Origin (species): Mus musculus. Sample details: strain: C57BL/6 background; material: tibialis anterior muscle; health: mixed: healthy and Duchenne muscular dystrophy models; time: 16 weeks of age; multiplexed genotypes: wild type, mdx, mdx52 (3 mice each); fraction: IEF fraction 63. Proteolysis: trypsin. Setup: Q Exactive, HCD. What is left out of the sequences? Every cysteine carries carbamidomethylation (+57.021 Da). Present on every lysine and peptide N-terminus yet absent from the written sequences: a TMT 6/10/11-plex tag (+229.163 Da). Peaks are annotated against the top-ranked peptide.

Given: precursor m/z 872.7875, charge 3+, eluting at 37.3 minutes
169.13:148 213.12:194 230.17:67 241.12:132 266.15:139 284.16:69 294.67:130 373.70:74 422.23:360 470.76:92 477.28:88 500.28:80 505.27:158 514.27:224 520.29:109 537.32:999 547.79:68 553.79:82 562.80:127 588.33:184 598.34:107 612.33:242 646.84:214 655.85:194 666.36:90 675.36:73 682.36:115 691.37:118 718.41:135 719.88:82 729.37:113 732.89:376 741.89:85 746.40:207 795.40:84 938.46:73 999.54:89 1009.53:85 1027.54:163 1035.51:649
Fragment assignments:
213.12 → int(PE(me)-CO)
230.17 → whole tag
241.12 → int(PE(me))
266.15 → int(APP)
284.16 → int(SPV)
294.67 → b(3)++
373.70 → b(5)++
422.23 → b(6)++
470.76 → b(7)++
505.27 → b(8)-H2O++
514.27 → b(8)++
520.29 → y(5)-NH3+
537.32 → y(5)+
553.79 → b(9)-H2O++
562.80 → b(9)++
588.33 → b(3)+
612.33 → b(10)++
646.84 → b(11)-H2O++
655.85 → b(11)++
666.36 → y(6)+
675.36 → b(4)+
682.36 → b(12)-H2O++
691.37 → b(12)++
718.41 → a(5)+
729.37 → b(5)-NH3+
732.89 → b(13)-H2O++
741.89 → b(13)++
746.40 → b(5)+
795.40 → y(7)+
938.46 → y(8)+
999.54 → a(8)+
1009.53 → b(8)-H2O+
1027.54 → b(8)+
1035.51 → y(9)+
Putative peptide: RSDSAPPSPVSATVPE(me)EEPPAPR [0.80]; RSDSAPPSPVSATVPEE(me)EPPAPR [0.05]